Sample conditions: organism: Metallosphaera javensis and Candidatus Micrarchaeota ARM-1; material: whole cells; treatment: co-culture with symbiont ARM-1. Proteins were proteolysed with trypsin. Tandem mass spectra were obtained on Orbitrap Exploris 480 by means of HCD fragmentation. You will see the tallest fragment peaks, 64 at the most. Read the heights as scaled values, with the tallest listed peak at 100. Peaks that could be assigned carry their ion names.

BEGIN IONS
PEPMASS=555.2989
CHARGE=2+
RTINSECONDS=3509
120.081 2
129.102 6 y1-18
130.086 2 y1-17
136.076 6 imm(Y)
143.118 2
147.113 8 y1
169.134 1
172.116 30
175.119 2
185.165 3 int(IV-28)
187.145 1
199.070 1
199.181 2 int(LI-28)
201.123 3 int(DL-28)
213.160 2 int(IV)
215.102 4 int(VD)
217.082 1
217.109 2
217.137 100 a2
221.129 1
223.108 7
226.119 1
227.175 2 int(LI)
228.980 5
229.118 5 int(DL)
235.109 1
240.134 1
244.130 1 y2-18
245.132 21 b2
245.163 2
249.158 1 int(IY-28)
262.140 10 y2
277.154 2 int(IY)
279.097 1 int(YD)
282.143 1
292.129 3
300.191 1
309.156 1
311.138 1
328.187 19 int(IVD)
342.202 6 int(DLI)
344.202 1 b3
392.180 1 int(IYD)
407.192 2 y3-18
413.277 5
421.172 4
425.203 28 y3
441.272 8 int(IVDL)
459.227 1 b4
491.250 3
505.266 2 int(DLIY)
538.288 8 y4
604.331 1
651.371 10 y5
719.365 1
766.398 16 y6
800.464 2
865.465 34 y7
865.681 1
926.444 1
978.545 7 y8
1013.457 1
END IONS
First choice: MIVDLIYDK
ID confidence: confident, 99%
Precursor error: -0.5 ppm
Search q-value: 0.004
Residues the ladder does not order: none